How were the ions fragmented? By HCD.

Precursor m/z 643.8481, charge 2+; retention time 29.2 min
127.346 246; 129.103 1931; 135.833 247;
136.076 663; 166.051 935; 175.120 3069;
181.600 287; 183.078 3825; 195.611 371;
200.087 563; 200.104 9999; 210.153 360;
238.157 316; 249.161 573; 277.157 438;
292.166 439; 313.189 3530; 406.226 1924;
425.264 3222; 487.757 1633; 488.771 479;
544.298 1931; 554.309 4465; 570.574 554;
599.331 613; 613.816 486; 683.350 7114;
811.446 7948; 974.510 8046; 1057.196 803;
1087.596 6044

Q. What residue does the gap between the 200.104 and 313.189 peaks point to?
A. It works out to 113.085, which fits leucine or isoleucine (L/I) (residue mass 113.084).

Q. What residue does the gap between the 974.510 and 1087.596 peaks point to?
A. The gap amounts to 113.086; the matching residue is leucine or isoleucine (L/I) at residue mass 113.084.

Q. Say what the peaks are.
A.
136.08,imm Y
175.12,y1
183.08,b2-NH3
200.10,b2
249.16,LY-CO internal
277.16,LY internal
292.17,YK internal
313.19,b3
406.23,y6++
425.26,y3
487.76,y7++
544.30,y8++
554.31,y4
599.33,y9-H2O++
683.35,y5
811.45,y6
974.51,y7
1087.60,y8

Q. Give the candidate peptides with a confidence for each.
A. AQLYKEEHLR (prob. 99%)

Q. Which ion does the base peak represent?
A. The peak at m/z 200.104 belongs to b2, i.e. the first 2 residues (AQ), charge 1+.

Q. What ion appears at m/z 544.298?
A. You are looking at y8++ at m/z 544.298, which corresponds to the last 8 residues (LYKEEHLR), charge 2+.